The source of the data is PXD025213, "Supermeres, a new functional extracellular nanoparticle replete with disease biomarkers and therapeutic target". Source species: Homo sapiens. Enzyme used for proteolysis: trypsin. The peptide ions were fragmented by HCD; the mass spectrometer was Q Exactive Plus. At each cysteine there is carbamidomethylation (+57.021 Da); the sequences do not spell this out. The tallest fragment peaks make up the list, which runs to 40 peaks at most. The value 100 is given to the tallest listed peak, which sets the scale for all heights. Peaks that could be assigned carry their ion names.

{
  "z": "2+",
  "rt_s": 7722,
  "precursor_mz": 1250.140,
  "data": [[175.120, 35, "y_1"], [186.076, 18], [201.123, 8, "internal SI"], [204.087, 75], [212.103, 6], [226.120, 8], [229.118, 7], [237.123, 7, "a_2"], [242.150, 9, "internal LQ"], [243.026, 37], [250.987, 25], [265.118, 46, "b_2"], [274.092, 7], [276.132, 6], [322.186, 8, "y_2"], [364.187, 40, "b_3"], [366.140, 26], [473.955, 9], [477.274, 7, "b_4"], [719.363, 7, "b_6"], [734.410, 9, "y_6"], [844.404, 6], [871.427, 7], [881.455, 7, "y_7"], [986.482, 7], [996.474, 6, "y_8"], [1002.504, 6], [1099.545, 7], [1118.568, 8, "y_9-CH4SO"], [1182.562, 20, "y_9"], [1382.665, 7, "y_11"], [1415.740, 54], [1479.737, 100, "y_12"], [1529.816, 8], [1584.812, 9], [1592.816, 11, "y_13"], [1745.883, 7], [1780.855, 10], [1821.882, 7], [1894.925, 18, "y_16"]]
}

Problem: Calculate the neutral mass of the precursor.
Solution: 2498.265 Da, obtained as 2 × (m/z − 1.00728).

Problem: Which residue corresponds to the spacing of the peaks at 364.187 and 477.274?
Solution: The residue matching the gap of 113.087 is leucine or isoleucine (L/I), residue mass 113.084.

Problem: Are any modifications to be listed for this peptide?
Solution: Yes, oxidation on M15.

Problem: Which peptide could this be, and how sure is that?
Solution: TYVLQNSTLPSIWDM(ox)GLELFR
ID confidence: 99%

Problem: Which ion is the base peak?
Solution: It is y_12 at m/z 1479.737: the last 12 residues (PSIWDMGLELFR), charge 1+.

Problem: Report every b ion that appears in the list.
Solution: b2, b3, b4 and b6.

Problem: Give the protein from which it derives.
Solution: Cullin-4A (CUL4A, Q13619), residues 159 to 179.